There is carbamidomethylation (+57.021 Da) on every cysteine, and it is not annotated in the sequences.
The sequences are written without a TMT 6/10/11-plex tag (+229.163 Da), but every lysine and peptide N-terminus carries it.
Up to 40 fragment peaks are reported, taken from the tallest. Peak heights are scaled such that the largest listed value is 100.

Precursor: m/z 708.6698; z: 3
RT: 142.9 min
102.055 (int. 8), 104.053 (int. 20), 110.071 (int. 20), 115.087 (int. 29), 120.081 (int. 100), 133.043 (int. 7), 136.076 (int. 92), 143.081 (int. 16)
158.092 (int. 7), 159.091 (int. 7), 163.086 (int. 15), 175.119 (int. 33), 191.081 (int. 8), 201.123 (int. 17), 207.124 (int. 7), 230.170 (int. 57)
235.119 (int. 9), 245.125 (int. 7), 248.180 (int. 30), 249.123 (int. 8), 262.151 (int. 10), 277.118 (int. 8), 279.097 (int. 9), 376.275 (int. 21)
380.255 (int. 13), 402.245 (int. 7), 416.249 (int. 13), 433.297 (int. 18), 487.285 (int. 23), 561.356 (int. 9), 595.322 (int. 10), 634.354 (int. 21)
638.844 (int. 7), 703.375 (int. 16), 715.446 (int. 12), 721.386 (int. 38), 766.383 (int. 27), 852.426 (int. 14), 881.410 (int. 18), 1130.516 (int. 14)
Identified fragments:
175.12: y1
262.15: y2
595.32: y5
766.38: y7
881.41: y8
416.25: b1
487.29: b2
634.35: b3
721.39: b4
852.43: b5
1130.52: b7
158.09: y1-NH3
245.13: y2-NH3
703.38: b4-H2O
201.12: int(IS)
279.10: int(YD)
104.05: immonium M
120.08: immonium F
136.08: immonium Y
159.09: immonium W
230.17: intact tag
Best candidate: WAFSMYDLDGNGYISR
Assignment confidence: 0.99
Runners-up: nothing close
Monoisotopic mass: 2122.9985 Da
Precursor error: -5.1 ppm
Share of listed intensity explained: 69%
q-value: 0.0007

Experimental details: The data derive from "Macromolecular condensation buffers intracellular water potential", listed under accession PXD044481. Species: Mus musculus. Experimental condition: material: primary lung fibroblasts; tmt channels: control, hypoosmotic, hyperosmotic, low temperature, high temperature (duplicates) mixed in one run. The proteins were cleaved with trypsin. Instrument: Q Exactive, HCD.